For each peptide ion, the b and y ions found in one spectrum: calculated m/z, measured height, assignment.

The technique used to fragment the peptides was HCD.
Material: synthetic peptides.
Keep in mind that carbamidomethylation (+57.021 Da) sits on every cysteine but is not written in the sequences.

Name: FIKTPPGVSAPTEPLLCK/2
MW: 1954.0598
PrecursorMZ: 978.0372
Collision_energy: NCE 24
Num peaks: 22
147.113 4 y1
261.160 5 b2
307.143 11 y2
389.255 21 b3
420.228 4 y3
490.302 75 b4
587.355 6 b5
630.364 19 y5
684.863 4 y13++
733.390 100 y14++
783.913 12 y15++
824.969 4 b16++
840.498 9 b8
847.961 21 y16++
957.507 13 y8
998.567 8 b10
1115.577 13 y10
1271.666 4 y12
1325.710 10 b13
1368.719 14 y13
1465.772 90 y14
1566.820 20 y15

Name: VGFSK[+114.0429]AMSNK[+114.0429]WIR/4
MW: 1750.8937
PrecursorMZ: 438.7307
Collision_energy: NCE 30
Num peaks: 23
157.097 22 b2
175.119 48 y1
237.645 2 y3++
288.203 52 y2
304.166 6 b3
358.714 10 y4++
391.198 3 b4
415.735 6 y5++
459.251 20 y6++
474.282 100 y3
483.586 3 y10+++
524.771 12 y7++
532.609 3 y11+++
560.290 7 y8++
633.336 2 b5
681.359 7 y9++
704.373 7 b6
716.420 24 y4
724.875 17 y10++
830.463 14 y5
917.495 33 y6
1048.536 13 y7
1119.573 16 y8

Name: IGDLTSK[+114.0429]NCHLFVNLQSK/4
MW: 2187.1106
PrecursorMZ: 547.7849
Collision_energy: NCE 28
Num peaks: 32
147.113 10 y1
171.113 16 b2
234.145 15 y2
286.140 31 b3
362.203 11 y3
399.224 3 b4
414.196 3 b10+++
475.287 14 y4
500.271 5 b5
534.612 4 y12+++
543.309 8 y9++
563.623 10 y13+++
589.330 34 y5
597.305 33 y14+++
620.791 11 b10++
623.324 15 y10++
635.000 26 y15+++
673.342 36 y16+++
677.333 8 b11++
680.346 49 y11++
681.342 15 b17+++
688.399 29 y6
692.349 100 y17+++
750.867 11 b12++
800.401 5 b13++
801.414 27 y12++
835.467 33 y7
844.930 68 y13++
857.422 10 b14++
895.454 72 y14++
948.551 8 y8
951.996 7 y15++

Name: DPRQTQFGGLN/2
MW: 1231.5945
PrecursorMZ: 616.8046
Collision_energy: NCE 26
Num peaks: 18
133.061 37 y1
246.145 15 y2
303.166 8 y3
360.188 7 y4
369.188 10 b3
437.214 13 b7++
465.725 24 b8++
494.236 63 b9++
497.247 7 b4
507.256 13 y5
550.778 52 b10++
559.291 7 y10++
598.294 11 b5
726.353 58 b6
873.421 67 b7
930.443 29 b8
987.464 100 b9
1100.548 16 b10

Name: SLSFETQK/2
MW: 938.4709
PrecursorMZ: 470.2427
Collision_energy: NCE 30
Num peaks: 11
147.113 7 y1
201.123 30 b2
275.171 7 y2
288.155 3 b3
326.669 1 y5++
376.219 15 y3
505.262 13 y4
652.330 15 y5
739.362 100 y6
793.373 1 b7
852.446 2 y7

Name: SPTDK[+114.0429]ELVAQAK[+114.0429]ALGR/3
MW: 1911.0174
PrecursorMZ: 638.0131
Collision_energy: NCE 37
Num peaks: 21
175.119 23 y1
185.092 16 b2
232.140 30 y2
286.140 7 b3
329.703 4 y5++
345.224 26 y3
365.222 6 y6++
401.167 6 b4
416.262 70 y4
643.305 10 b5
658.399 52 y5
729.437 100 y6
772.347 21 b6
857.495 55 y7
885.431 27 b7
928.532 83 y8
984.500 14 b8
1027.601 19 y9
1055.537 10 b9
1140.685 7 y10
1269.727 6 y11

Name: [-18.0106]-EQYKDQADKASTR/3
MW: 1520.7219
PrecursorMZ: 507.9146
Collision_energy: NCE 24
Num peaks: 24
175.119 4 y1
217.622 3 y4++
240.098 20 b2
276.167 3 y2
281.669 58 y5++
339.182 14 y6++
363.199 25 y3
374.701 14 y7++
387.674 4 b6++
403.161 7 b3
434.236 79 y4
438.730 100 y8++
496.244 69 y9++
531.256 7 b4
544.754 3 b9++
560.291 44 y10++
562.331 18 y5
580.273 9 b10++
641.823 36 y11++
646.283 47 b5
677.358 17 y6
774.342 13 b6
845.379 7 b7
960.406 31 b8

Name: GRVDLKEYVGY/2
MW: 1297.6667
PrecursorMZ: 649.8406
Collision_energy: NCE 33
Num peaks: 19
182.081 43 y1
214.130 10 b2
239.103 59 y2
313.198 4 b3
335.206 9 b6++
338.171 19 y3
399.727 56 b7++
428.225 88 b4
481.259 100 b8++
501.234 4 y4
530.793 39 b9++
541.309 53 b5
669.404 49 b6
758.372 2 y6
798.447 44 b7
871.456 2 y7
961.510 27 b8
1060.579 7 b9
1117.600 3 b10